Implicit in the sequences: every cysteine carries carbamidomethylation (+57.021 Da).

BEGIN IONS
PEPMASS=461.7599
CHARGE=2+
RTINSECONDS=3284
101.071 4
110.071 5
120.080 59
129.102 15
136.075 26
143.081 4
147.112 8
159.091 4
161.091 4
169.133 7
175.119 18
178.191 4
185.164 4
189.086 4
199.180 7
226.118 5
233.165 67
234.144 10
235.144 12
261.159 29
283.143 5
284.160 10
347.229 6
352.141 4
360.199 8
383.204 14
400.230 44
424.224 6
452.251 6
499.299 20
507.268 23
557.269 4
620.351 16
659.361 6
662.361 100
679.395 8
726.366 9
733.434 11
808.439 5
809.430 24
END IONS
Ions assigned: y1 +R 175.119, y3 +PQ 400.230, y4 +V 499.299, y5 +Y 662.361, y6 +F 809.430, b2 +LF 261.159, b3 +Y 424.224, y3-NH3 383.204, a2 233.165, internal PQ 226.118, Imm-Q 101.071, Imm-F 120.080, Imm-Y 136.075
First choice: LFYVPQR
Assignment confidence: good
Alternative assignments: FLYHKSK (speculative)
The evidence is split between these peptides.
Chemical formula: C45H67N11O10; Precursor error: -2.2 ppm; Matched intensity: 66%; Cleavages seen: 5 of 6; Measured neutral mass: 921.505 Da
Looks chimeric with: STLLFGQR/2 at m/z 461.26, with b2 189.086, y3 360.199, y4 507.268, y5 620.351, y6 733.434

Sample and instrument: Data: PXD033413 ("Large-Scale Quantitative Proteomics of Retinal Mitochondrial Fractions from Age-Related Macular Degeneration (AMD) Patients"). The sample was taken from Homo sapiens. The sample: material: retinal pigment epithelium, organelle-enriched fraction; clinical group: early AMD (Minnesota Grading System stage 2). Proteolysis: trypsin. The instrument in this experiment was Orbitrap Fusion Lumos.